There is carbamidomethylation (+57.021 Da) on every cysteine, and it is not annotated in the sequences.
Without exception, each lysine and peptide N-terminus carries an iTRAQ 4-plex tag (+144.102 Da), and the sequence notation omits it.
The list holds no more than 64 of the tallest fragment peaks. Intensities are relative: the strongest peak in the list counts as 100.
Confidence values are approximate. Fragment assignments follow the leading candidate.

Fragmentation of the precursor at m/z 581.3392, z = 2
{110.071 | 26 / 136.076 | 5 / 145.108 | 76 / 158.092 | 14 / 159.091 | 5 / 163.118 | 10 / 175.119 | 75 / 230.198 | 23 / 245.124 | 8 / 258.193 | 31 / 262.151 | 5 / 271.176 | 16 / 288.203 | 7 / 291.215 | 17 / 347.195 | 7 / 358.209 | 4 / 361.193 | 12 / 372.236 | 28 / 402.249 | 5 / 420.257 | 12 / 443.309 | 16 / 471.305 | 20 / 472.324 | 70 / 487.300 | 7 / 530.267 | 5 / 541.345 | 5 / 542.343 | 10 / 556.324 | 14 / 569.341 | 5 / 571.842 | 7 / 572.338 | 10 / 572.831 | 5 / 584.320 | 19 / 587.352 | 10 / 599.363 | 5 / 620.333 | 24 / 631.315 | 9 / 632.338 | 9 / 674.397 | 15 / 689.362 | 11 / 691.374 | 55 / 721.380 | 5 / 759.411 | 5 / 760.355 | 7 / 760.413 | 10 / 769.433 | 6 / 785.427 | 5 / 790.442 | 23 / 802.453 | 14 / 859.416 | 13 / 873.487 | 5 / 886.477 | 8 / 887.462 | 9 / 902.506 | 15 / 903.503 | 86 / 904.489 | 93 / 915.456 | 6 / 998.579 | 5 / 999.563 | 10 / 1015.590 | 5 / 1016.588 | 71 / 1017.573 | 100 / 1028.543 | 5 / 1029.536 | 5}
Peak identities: 175.119 = y1; 262.151 = y2; 620.333 = y6; 691.374 = y7; 790.442 = y8; 904.489 = y9; 258.193 = b1; 372.236 = b2; 471.305 = b3; 542.343 = b4; 599.363 = b5; 158.092 = y1-NH3; 245.124 = y2-NH3; 358.209 = y3-NH3; 886.477 = y9-H2O; 887.462 = y9-NH3; 769.433 = b7-H2O; 230.198 = a1; 443.309 = a3; 572.338 = parent-H2O++; 572.831 = parent-NH3++; 145.108 = tag ion
Suggested sequence: LNVAGSTLSR
Match probability: 99%
Modifications: only the fixed ones | Theoretical neutral mass: 1160.6635 Da | Precursor mass error: +0.3 ppm | Share of listed intensity explained: 45% | Cleavages seen: 7 of 9 | Species: Mus musculus

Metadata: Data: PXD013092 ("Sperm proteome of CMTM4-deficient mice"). Sample origin: Mus musculus. Sample details: material: sperm; itraq mix: Cmtm4 knockout and wild type. The digest was prepared with trypsin. Acquisition was done on Q Exactive.